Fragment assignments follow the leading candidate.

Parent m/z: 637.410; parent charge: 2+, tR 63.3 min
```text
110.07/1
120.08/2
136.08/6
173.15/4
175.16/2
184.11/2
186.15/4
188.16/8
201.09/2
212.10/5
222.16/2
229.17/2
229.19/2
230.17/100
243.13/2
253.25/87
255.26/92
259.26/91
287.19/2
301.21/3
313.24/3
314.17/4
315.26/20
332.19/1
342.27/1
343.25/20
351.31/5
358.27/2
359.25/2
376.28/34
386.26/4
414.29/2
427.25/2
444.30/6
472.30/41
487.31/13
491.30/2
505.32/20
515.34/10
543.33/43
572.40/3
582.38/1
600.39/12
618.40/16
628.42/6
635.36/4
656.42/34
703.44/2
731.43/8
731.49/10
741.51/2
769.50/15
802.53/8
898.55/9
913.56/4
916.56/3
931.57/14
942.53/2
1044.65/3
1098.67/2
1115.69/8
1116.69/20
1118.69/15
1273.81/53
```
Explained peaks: y1 = 376.28; y2 = 505.32; y3 = 618.40; y4 = 731.49; y5 = 802.53; y6 = 931.57; b1 = 343.25; b2 = 472.30; b3 = 543.33; b4 = 656.42; b5 = 769.50; b6 = 898.55; y1-H2O = 358.27; y1-NH3 = 359.25; y2-H2O = 487.31; y3-H2O = 600.39; y6-H2O = 913.56; a1 = 315.26; a2 = 444.30; a3 = 515.34; a4 = 628.42; a5 = 741.51; precursor = 1273.81; EAL internal = 314.17; EALL internal = 427.25; tag ion = 230.17
Proposed sequence: [TMT6plex]-IEALLEK[TMT6plex], probability 0.95
Mods: a TMT 6/10/11-plex tag on the N-terminus and a TMT 6/10/11-plex tag on K7
Calculated monoisotopic mass: 1272.8059 Da
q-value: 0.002
Residues whose order the peaks leave open: none

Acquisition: Derived from Lathyrus oleraceus subsp. oleraceus. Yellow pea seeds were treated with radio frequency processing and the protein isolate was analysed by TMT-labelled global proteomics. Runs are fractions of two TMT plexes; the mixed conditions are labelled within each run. The sample: material: seed protein isolate. Proteins were cut into peptides with trypsin. Analysis was carried out on Q Exactive.